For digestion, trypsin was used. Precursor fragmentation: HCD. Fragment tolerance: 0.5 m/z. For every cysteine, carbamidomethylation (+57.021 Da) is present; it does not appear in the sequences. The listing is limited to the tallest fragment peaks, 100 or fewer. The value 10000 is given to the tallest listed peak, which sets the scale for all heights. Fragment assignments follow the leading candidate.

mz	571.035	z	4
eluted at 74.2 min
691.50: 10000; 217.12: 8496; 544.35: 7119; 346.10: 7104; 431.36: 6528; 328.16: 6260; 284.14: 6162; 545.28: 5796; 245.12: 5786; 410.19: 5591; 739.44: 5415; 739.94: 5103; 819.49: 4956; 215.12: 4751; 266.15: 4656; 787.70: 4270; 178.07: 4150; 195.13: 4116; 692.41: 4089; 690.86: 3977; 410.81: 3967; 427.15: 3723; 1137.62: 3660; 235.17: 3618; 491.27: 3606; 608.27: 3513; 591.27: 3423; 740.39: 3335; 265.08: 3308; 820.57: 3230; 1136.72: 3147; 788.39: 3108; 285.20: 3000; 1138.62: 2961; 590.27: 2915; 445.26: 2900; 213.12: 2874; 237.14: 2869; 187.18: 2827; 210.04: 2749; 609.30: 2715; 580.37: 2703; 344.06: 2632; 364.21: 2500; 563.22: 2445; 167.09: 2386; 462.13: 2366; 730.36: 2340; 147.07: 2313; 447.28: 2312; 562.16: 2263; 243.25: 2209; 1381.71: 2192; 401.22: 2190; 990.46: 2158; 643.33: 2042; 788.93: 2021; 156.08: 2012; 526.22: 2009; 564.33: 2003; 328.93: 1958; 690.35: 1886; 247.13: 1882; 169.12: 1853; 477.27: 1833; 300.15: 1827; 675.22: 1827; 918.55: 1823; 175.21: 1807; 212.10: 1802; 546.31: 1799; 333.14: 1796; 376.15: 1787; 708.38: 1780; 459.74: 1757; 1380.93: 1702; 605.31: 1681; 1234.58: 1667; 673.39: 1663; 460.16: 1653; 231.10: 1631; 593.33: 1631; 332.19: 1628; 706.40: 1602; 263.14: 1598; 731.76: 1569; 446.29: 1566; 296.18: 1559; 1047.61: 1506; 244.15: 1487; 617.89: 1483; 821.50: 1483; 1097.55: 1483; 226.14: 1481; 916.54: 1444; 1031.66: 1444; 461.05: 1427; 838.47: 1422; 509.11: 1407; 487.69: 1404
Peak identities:
147.07	y1+ +K
284.14	y2+ +H
431.36	y3+ +F
544.35	y4+ +I
691.50	y5+ +F
819.49	y6+ +K
1136.72	y9+ +SDD
690.86	y11++ +PF
739.44	y12++ +P
788.39	y13++ +P
215.12	b2+ +VD
445.26	b4+ +ET
608.27	b5+ +Y
731.76	b13++
266.15	y2-H2O+
673.39	y5-H2O+
916.54	y7-H2O+
590.27	b5-H2O+
990.46	b17-H2O++
187.18	a2+
692.41	y5+ M+1
820.57	y6+ M+1
Top hit: VDETYVPPPFSDDKFIFHK
Assignment confidence: 0.99
Other contenders: n/a
Modified residues: none | Chemical formula: C109H153N23O31 | Monoisotopic mass: 2280.1103 Da | Intensity explained: 30% | Bond coverage: 13 of 18 | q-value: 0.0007 | Neutral mass: 2280.111 Da | Order not shown by the fragments: V1-D2, E3-T4, P9-F10, S11-D13